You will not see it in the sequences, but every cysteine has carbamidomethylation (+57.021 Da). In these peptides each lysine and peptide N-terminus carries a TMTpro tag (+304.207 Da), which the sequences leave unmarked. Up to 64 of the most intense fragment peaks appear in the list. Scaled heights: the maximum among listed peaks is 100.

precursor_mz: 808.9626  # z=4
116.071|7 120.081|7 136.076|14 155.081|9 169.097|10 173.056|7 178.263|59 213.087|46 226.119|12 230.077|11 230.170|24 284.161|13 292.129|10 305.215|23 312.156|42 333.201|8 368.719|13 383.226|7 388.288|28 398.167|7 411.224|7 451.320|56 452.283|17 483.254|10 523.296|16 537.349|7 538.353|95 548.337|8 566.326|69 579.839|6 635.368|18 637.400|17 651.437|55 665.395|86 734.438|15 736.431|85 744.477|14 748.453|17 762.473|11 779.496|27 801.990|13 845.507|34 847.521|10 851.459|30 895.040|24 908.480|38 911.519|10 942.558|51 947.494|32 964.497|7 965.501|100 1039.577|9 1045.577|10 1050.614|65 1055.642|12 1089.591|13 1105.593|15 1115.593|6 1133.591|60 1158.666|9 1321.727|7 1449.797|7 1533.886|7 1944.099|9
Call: FNVAN[+0.9840]GGPAPDVVSDKIYQISK
Match confidence: 0.90
Chemical formula: C128[13C]21H237N29[15N]6O43
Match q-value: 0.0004
Species: Mus musculus
Measured neutral mass: 3231.821 Da
Residues the ladder does not order: P8-A9, P10-V12
Interpreted peaks:
| m/z | ion |
|---|---|
| 451.320 | y1 |
| 538.353 | y2 |
| 651.437 | y3 |
| 779.496 | y4 |
| 942.558 | y5 |
| 1055.642 | y6 |
| 744.477 | y7++ |
| 801.990 | y8++ |
| 845.507 | y9++ |
| 895.040 | y10++ |
| 1050.614 | y13++ |
| 452.283 | b1 |
| 566.326 | b2 |
| 665.395 | b3 |
| 736.431 | b4 |
| 851.459 | b5 |
| 908.480 | b6 |
| 965.501 | b7 |
| 1133.591 | b9 |
| 1089.591 | b16++ |
| 762.473 | y4-NH3 |
| 947.494 | b7-H2O |
| 637.400 | a3 |
| 1105.593 | a9 |
| 155.081 | int. GP |
| 169.097 | int. PA |
| 173.056 | int. N[+0.9840]G |
| 213.087 | int. PD |
| 226.119 | int. GPA |
| 230.077 | int. N[+0.9840]GG |
| 292.129 | int. YQ |
| 312.156 | int. PDV |
| 411.224 | int. PDVV |
| 548.337 | int. DK |
| 635.368 | int. SDK |
| 734.438 | int. VSDK |
| 748.453 | int. SDKI |
| 120.081 | immonium F |
| 136.076 | immonium Y |
| 305.215 | whole tag |

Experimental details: Material from Mus musculus was analysed. Digest: trypsin. Acquisition details: instrument Orbitrap Fusion Lumos, fragmentation HCD.